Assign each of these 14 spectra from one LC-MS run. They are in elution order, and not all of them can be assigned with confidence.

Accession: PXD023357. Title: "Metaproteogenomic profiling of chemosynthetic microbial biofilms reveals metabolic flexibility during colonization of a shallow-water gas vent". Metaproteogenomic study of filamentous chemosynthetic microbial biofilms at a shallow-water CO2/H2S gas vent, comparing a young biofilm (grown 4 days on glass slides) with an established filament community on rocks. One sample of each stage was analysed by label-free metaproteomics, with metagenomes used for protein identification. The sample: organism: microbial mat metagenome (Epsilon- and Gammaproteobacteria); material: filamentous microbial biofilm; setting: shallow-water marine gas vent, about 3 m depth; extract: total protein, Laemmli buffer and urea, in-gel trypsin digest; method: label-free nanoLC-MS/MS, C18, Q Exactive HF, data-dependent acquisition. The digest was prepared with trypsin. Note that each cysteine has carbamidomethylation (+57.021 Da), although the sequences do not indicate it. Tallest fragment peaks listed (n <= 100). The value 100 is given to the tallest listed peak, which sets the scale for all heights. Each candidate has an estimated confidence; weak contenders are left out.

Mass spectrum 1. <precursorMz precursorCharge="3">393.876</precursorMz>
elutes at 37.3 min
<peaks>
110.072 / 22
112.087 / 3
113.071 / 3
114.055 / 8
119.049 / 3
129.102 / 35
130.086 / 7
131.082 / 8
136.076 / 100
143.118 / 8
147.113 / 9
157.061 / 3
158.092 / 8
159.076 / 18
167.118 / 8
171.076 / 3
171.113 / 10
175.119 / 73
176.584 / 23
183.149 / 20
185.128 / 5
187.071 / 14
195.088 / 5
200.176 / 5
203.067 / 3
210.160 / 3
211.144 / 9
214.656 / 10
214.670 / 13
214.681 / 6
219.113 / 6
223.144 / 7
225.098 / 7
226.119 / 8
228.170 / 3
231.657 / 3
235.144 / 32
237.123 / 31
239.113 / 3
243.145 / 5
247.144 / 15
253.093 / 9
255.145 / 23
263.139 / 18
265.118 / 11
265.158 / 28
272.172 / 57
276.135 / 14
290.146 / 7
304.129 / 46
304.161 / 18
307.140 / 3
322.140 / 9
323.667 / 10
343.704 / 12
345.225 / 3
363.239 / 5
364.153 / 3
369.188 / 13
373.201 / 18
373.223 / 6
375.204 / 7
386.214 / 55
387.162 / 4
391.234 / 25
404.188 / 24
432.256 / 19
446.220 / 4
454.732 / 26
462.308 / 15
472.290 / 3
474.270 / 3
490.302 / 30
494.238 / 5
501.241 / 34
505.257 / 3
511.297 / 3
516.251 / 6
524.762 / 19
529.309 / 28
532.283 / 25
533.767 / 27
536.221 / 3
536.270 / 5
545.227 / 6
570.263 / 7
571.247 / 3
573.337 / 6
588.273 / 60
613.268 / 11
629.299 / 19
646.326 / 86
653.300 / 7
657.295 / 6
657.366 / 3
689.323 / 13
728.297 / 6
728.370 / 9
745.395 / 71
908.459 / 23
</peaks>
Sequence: KVYVTSDNPR with an M+1 precursor
Match confidence: good, 90%
Alternative assignments: none in contention
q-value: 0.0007
Assigned peaks: immonium R-NH3 at 112.087, immonium Y at 136.076, y1-NH3 at 158.092, y1 at 175.119, a2 at 200.176, b2-H2O at 210.160, b2-NH3 at 211.144, b2 at 228.170, y2-NH3 at 255.145, y2 at 272.172, a3 at 363.239, y3-NH3 at 369.188, b3-H2O at 373.223, y3 at 386.214, b3 at 391.234, a4 at 462.308, b4-H2O at 472.290, b4 at 490.302, b9-NH3++ at 494.238, y4 at 501.241, y5-H2O at 570.263, y5-NH3 at 571.247, b5-H2O at 573.337, y5 at 588.273, y6 at 689.323

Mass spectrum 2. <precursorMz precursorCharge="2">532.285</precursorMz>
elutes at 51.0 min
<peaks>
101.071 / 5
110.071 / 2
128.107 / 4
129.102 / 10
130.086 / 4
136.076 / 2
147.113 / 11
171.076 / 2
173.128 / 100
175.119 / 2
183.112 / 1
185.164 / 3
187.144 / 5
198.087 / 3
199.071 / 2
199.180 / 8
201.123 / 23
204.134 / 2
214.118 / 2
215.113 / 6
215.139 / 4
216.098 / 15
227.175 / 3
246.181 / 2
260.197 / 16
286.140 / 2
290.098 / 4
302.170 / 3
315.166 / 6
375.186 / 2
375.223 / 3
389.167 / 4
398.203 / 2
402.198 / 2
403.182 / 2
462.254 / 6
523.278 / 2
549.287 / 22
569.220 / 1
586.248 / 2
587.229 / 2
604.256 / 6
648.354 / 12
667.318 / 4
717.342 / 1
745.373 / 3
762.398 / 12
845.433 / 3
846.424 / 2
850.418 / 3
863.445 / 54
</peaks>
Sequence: unidentified

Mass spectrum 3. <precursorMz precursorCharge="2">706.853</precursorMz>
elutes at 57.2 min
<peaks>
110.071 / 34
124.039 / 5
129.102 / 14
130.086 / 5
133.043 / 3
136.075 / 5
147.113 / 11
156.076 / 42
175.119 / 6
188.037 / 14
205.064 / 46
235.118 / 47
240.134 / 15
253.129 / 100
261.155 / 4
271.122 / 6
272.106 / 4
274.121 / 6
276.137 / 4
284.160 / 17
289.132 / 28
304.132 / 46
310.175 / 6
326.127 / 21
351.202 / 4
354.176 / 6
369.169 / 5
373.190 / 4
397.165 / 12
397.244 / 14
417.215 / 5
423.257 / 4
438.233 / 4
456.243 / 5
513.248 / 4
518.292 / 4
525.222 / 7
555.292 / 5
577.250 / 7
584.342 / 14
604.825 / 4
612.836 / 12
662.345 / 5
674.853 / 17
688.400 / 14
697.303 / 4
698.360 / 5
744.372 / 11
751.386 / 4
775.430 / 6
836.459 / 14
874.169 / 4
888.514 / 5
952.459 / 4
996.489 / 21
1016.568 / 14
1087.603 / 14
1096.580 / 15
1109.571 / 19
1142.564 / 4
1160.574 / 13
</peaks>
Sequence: GM[Oxidation]VLCKPGSITPH
Match confidence: firm, 99%
Alternative assignments: none in contention
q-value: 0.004
Assigned peaks: immonium H at 110.071, immonium C(cam) at 133.043, y1 at 156.076, b2 at 205.064, y2-H2O at 235.118, b3-CH4SO at 240.134, y2 at 253.129, internal LC at 274.121, a3 at 276.137, internal CK at 289.132, b3 at 304.132, y3 at 354.176, internal VLC at 373.190, b4 at 417.215, internal PGSIT at 456.243, b5-CH4SO at 513.248, y10++ at 555.292, b5 at 577.250, y11++ at 604.825, precursor-CH4SO++ at 674.853, y8 at 836.459, y9 at 996.489, b11-CH4SO at 1096.580, y10 at 1109.571, b11-H2O at 1142.564, b11 at 1160.574

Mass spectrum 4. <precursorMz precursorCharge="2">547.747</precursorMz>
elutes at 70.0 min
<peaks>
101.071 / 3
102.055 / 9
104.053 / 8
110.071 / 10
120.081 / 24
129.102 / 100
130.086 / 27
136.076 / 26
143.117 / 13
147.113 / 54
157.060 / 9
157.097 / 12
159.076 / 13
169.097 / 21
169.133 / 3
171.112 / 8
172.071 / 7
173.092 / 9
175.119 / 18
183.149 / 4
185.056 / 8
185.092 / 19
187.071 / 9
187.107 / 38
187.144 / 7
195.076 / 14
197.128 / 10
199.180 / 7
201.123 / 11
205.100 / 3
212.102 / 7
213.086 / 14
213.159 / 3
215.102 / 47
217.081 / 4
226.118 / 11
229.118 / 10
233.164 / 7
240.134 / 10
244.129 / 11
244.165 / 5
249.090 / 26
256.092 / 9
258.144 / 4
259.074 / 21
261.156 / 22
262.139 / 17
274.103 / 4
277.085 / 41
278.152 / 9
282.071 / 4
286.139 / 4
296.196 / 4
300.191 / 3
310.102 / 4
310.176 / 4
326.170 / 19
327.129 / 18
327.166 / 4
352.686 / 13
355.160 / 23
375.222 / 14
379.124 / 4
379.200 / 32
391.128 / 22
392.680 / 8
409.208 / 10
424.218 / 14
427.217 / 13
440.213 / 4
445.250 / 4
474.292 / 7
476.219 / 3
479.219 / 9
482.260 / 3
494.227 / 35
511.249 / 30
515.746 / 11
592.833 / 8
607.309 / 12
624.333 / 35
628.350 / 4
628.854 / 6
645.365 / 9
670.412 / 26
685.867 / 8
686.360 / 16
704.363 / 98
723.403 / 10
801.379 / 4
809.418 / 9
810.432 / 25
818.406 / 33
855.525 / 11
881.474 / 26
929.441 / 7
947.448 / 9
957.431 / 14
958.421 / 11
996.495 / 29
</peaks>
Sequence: no peptide assigned

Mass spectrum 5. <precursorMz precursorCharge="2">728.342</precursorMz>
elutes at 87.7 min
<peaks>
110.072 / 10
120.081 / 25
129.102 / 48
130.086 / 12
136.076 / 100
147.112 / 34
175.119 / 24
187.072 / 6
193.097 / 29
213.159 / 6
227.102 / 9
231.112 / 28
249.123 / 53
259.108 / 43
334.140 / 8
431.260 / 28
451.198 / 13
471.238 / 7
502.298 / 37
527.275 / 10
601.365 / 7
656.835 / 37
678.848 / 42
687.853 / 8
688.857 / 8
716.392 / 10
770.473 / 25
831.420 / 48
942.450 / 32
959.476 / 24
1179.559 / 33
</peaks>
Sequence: EFGYQN[Deamidated]DVAGNIK
Match confidence: firm, 99%
Alternative assignments: none in contention
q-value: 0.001
Assigned peaks: immonium F at 120.081, y1-H2O at 129.102, y1-NH3 at 130.086, immonium Y at 136.076, y1 at 147.112, a2 at 249.123, b2-H2O at 259.108, b3 at 334.140, y4 at 431.260, y9-H2O++ at 471.238, y5 at 502.298, y6 at 601.365, y7 at 716.392, y8 at 831.420, y9-NH3 at 942.450, y9 at 959.476, y11 at 1179.559

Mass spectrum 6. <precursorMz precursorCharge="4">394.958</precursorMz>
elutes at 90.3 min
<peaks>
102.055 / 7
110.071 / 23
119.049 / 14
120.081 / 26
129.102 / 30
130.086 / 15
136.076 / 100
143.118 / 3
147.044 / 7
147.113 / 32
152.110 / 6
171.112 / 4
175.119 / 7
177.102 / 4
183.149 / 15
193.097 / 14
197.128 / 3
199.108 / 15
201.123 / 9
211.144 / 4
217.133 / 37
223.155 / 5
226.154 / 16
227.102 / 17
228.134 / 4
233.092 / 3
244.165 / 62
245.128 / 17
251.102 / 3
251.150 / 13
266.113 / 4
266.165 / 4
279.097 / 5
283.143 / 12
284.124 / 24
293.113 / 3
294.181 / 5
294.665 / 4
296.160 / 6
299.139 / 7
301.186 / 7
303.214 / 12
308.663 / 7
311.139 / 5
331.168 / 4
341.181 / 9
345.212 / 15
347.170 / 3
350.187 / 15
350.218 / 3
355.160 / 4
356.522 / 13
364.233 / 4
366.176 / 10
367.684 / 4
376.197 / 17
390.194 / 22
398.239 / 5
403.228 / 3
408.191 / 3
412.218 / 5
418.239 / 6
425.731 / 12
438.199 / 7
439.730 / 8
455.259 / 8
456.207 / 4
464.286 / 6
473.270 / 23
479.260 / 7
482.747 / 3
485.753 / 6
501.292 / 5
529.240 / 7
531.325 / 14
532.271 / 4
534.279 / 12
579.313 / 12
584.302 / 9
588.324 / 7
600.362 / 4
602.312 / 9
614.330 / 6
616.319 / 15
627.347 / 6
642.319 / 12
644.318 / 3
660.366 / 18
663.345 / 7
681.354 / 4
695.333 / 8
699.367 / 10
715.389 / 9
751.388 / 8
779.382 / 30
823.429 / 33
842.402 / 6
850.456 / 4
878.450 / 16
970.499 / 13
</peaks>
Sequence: FDLH[Oxidation]IHVPEGATPK
Match confidence: tentative, 40%
Alternative assignments: another sequence or form (tentative, 60%)
Assigned peaks: immonium E at 102.055, immonium H at 110.071, immonium F at 120.081, y1-H2O at 129.102, y1-NH3 at 130.086, y1 at 147.113, y2-H2O at 226.154, y5-H2O++ at 228.134, y2 at 244.165, internal PEG-H2O at 266.113, internal PEG at 284.124, y7-H2O++ at 341.181, y3 at 345.212, y7++ at 350.187, internal IHV at 350.218, internal PEGA at 355.160, b6++ at 390.194, y4-H2O at 398.239, b7++ at 439.730, y5-H2O at 455.259, internal PEGAT at 456.207, y5 at 473.270, b4 at 529.240, y6-H2O at 584.302, y6 at 602.312, a5 at 614.330, b5 at 642.319, y7-H2O at 681.354, y7 at 699.367, a6 at 751.388, b6 at 779.382, a7 at 850.456, b7 at 878.450

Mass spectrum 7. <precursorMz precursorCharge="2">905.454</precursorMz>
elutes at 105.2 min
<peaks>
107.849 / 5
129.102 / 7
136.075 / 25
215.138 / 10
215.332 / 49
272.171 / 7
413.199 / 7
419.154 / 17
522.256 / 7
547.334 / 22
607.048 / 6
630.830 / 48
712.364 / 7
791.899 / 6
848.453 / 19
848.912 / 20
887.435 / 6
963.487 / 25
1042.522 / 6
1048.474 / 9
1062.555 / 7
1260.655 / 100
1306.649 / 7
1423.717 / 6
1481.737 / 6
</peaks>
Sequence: LN[Deamidated]GTYPTVDSVDKFPR
Match confidence: good, 90%
Alternative assignments: none in contention
Assigned peaks: immonium Y at 136.075, y2 at 272.171, internal PTVD at 413.199, y4 at 547.334, y11++ at 630.830, y12++ at 712.364, y7 at 848.453, y15++ at 848.912, y8 at 963.487, y9 at 1062.555, y11 at 1260.655, y12 at 1423.717

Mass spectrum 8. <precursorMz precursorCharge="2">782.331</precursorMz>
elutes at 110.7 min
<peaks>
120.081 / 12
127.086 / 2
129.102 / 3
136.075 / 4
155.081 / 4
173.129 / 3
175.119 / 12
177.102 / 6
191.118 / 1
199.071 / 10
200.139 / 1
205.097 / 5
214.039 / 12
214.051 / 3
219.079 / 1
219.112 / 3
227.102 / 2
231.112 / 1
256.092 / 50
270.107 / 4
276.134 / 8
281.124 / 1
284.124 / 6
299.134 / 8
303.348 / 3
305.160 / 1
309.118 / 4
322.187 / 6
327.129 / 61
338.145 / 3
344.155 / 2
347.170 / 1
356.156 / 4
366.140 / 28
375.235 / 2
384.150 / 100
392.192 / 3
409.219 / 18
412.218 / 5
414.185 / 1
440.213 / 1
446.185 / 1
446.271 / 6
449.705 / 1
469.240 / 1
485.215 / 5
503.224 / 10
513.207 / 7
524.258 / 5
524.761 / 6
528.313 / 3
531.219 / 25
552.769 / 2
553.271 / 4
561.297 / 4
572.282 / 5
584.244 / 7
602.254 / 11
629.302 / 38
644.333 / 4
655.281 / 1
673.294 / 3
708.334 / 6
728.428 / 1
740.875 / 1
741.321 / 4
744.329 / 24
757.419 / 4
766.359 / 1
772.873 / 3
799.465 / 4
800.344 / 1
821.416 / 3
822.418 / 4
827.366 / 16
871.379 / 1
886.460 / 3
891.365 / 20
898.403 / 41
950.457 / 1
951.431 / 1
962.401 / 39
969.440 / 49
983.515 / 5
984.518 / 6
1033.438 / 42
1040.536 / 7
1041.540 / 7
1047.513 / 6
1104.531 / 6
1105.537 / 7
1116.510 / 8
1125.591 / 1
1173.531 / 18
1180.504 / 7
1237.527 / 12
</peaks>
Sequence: TN[Ammonia-loss]GAGYAAMDGYSFR
Match confidence: fair, 75%
Alternative assignments: another sequence or form (speculative, 25%)
Assigned peaks: immonium F at 120.081, immonium Y at 136.075, y1 at 175.119, b2 at 199.071, b3 at 256.092, a4 at 299.134, y2-NH3 at 305.160, b4-H2O at 309.118, y2 at 322.187, b4 at 327.129, a5 at 356.156, b5-H2O at 366.140, b5 at 384.150, y3-NH3 at 392.192, y3 at 409.219, y4 at 572.282, y5 at 629.302, y6 at 744.329, y10 at 1180.504, y11 at 1237.527

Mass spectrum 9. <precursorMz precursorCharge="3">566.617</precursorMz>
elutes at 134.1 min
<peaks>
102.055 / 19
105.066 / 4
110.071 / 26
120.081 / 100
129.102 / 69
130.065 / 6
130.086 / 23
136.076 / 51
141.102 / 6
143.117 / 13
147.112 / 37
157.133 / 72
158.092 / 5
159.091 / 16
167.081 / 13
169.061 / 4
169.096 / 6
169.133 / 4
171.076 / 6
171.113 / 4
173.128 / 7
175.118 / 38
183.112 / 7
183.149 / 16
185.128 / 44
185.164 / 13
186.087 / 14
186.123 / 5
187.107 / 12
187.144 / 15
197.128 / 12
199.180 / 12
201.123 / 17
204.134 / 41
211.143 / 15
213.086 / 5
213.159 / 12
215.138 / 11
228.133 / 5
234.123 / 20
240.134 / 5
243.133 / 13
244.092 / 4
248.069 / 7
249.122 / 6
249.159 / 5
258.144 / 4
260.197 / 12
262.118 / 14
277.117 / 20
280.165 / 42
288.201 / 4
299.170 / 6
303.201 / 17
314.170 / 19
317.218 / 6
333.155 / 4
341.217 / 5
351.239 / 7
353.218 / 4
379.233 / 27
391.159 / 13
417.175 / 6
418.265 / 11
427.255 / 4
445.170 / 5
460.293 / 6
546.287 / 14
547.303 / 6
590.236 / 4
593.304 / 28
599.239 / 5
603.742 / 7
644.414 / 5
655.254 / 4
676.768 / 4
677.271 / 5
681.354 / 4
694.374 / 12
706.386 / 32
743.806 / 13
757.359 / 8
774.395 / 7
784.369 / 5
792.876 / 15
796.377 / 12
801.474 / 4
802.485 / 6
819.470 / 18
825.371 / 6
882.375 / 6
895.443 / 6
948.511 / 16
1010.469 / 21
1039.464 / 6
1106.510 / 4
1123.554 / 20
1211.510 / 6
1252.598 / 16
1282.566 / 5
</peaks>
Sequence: IANFEIDVDINEVGK, carrying a sodium ion in place of a proton (+21.982 Da) at an undetermined site
Match confidence: good, 90%
Alternative assignments: none in contention
Assigned peaks: immonium E at 102.055, immonium F at 120.081, y1-H2O at 129.102, y1-NH3 at 130.086, y1 at 147.112, a2 at 157.133, b2 at 185.128, y2-H2O at 186.123, y2-NH3 at 187.107, y2 at 204.134, b3 at 299.170, y3 at 303.201, internal ANF at 333.155, internal NFE at 391.159, y5 at 546.287, y13++ at 757.359, y14-NH3++ at 784.369, y14++ at 792.876, y7 at 796.377, y8 at 895.443, y9 at 1010.469, b9 at 1039.464, y10 at 1123.554, y11 at 1252.598

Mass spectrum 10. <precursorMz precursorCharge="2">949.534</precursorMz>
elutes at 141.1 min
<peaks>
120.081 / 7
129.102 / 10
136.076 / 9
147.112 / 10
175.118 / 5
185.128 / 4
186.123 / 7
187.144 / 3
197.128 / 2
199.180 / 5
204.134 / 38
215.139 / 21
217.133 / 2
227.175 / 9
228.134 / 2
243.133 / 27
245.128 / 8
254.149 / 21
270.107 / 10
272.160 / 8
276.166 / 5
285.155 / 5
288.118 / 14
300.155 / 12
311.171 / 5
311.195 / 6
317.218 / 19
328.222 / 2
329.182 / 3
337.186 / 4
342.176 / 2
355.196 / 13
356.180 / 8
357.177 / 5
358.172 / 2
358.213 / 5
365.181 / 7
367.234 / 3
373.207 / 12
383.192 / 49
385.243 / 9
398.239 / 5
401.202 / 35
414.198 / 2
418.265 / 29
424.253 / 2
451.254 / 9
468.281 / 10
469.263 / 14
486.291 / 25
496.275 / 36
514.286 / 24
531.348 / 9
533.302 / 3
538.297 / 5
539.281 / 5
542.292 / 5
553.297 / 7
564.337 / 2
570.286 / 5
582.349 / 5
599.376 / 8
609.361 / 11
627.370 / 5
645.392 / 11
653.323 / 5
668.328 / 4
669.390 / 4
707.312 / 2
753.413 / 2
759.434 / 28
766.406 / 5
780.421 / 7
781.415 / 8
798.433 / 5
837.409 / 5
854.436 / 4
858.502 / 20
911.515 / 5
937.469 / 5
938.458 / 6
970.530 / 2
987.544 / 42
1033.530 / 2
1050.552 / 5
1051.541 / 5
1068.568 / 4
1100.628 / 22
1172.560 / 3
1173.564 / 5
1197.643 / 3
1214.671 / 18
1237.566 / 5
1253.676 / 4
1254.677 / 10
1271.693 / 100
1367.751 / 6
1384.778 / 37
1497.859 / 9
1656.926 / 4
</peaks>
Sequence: unidentified

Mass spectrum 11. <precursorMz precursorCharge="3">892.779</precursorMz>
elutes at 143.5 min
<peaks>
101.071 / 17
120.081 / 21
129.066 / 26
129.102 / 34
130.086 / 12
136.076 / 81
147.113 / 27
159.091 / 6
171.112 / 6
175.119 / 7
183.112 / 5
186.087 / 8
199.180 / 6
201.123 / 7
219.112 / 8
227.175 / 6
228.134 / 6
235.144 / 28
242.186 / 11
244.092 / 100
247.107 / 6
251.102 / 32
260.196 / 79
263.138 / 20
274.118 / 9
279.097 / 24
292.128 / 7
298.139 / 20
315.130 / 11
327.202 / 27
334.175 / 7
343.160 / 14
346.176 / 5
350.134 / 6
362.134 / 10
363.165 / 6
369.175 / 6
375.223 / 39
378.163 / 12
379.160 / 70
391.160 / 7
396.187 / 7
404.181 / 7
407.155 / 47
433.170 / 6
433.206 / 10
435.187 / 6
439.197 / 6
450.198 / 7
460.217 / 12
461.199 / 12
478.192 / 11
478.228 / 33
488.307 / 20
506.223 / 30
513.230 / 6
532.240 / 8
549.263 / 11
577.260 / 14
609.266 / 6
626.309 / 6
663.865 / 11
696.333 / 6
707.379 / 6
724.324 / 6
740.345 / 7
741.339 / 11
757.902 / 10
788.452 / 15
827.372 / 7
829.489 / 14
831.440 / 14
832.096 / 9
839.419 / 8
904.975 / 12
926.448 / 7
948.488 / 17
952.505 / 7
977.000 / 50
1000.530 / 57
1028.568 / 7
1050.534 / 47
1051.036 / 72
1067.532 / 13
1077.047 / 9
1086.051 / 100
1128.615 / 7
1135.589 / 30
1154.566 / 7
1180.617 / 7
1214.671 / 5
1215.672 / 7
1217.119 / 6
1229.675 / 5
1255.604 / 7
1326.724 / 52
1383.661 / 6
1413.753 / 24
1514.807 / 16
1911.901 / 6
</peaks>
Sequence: GADYVAFGSFFASPTKP[Oxidation]DSNIIDLK
Match confidence: speculative, 35%
Alternative assignments: GADYVAFGSFFASP[Oxidation]TKPDSNIIDLK (speculative, 35%); another sequence or form (speculative, 30%)
Assigned peaks, taking the likeliest candidate: a2 at 101.071, immonium F at 120.081, b2 at 129.066, y1-H2O at 129.102, y1-NH3 at 130.086, immonium Y at 136.076, y1 at 147.113, internal VA at 171.112, internal II-CO at 199.180, internal AF at 219.112, internal II at 227.175, internal NI at 228.134, internal YV-CO at 235.144, y2-H2O at 242.186, b3 at 244.092, internal DY-CO at 251.102, y2 at 260.196, internal YV at 263.138, internal FGS-H2O at 274.118, internal DY at 279.097, internal FGS at 292.128, internal PTK at 327.202, internal YVA at 334.175, internal ADY at 350.134, internal AFGS at 363.165, y3 at 375.223, internal DYV at 378.163, a4 at 379.160, b4 at 407.155, internal FGSF at 439.197, a5 at 478.228, y4 at 488.307, b5 at 506.223, a6 at 549.263, b6 at 577.260, a7 at 696.333, b7 at 724.324, y14++ at 757.902, y15++ at 831.440, y16++ at 904.975, y17++ at 948.488, y18++ at 977.000, y19++ at 1050.534, y19++ isotope at 1051.036, y20-H2O++ at 1077.047, y20++ at 1086.051, y21++ at 1135.589, y22++ at 1217.119, y14 at 1514.807

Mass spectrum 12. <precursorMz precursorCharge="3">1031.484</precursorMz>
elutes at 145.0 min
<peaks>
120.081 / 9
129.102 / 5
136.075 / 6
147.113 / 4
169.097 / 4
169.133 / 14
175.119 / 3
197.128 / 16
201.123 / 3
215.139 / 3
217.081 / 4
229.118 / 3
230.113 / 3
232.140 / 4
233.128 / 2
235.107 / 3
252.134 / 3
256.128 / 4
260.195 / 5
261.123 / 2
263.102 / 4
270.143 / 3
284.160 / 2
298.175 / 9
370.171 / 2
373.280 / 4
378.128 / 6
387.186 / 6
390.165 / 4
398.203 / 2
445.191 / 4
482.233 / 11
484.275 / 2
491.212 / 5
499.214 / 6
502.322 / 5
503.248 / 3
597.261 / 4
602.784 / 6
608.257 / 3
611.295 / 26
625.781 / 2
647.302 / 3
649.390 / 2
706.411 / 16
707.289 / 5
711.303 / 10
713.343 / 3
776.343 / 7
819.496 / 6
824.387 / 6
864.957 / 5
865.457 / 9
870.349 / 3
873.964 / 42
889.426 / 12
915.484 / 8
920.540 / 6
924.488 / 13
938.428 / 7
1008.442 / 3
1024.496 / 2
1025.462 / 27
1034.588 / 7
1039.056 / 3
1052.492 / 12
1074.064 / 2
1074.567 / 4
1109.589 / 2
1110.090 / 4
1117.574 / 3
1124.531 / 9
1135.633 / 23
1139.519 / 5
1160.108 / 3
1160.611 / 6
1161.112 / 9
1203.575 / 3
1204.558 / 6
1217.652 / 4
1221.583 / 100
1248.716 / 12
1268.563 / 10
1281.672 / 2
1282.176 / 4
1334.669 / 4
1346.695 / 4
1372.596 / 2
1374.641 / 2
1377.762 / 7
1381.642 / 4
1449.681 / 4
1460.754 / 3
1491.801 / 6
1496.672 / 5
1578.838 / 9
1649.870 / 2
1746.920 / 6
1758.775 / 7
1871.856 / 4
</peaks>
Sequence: unassigned

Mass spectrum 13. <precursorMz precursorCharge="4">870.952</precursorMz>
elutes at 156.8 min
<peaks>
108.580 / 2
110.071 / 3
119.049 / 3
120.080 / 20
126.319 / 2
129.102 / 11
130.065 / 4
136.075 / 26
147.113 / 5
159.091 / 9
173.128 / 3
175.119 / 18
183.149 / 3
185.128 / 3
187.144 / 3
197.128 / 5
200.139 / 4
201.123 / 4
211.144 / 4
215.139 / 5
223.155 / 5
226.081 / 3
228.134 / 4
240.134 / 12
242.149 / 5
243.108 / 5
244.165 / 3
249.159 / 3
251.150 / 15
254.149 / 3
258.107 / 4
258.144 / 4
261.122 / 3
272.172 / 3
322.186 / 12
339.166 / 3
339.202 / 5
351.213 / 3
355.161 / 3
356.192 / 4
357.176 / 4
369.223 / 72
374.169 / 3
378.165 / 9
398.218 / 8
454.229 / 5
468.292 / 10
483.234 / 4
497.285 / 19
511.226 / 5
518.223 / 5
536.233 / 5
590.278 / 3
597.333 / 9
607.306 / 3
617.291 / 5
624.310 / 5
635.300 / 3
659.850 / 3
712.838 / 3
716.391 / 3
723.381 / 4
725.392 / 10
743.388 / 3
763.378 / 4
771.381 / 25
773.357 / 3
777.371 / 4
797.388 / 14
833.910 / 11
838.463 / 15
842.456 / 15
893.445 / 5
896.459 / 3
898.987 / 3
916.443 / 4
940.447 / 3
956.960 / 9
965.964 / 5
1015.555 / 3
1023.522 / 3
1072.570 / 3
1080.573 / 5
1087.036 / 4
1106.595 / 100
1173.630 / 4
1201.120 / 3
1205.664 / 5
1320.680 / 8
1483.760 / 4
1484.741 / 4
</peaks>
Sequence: TKEELSNHLEWWLYTLQNLNQLQEVPPR with an M+2 precursor
Match confidence: good, 90%
Alternative assignments: none in contention
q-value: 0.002
Assigned peaks: immonium H at 110.071, immonium Y at 136.075, immonium W at 159.091, y1 at 175.119, y2 at 272.172, internal QEV-H2O at 339.166, y3-H2O at 351.213, internal LQN at 356.192, internal QEV at 357.176, y3 at 369.223, internal QEVP at 454.229, y4 at 468.292, y5 at 597.333, y6 at 725.392, b12++ at 777.371, b13++ at 833.910, b15-H2O++ at 956.960, b15++ at 965.964, y9 at 1080.573

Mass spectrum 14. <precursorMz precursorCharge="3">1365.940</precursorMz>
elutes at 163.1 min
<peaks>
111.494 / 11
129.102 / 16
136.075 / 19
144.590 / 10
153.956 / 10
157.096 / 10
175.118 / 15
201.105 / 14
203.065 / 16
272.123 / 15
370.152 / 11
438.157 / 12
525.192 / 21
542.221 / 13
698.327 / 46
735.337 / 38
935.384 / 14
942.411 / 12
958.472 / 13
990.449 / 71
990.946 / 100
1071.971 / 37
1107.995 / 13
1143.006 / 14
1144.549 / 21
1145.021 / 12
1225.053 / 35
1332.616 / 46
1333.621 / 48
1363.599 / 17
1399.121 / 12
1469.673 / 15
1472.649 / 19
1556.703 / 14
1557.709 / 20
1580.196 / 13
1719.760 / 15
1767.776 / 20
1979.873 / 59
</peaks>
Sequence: GVDSSNPMFNTFAN[Deamidated]YYAAYPYYSHGMWFITQMYR with an M+2 precursor
Match confidence: fair, 80%
Alternative assignments: GVDSSNPMFNTFANYYAAYPYYSHGMWFITQMYR with an M+3 precursor (speculative, 5%)
Assigned peaks, taking the likeliest candidate: a2 at 129.102, immonium Y at 136.075, b2 at 157.096, y1 at 175.118, internal DS at 203.065, b3 at 272.123, b6-H2O at 542.221, y5 at 698.327, y11++ at 735.337, b9 at 935.384, y7 at 958.472, y15++ at 990.449, y15++ isotope at 990.946, y16++ at 1071.971, y18++ at 1143.006, y8 at 1144.549, y10 at 1332.616, y10 isotope at 1333.621, y21++ at 1363.599, y22++ at 1399.121, y11 at 1469.673, y23++ at 1472.649, y12 at 1556.703, y12 isotope at 1557.709, y25++ at 1580.196, y13 at 1719.760, y28++ at 1767.776, y15 at 1979.873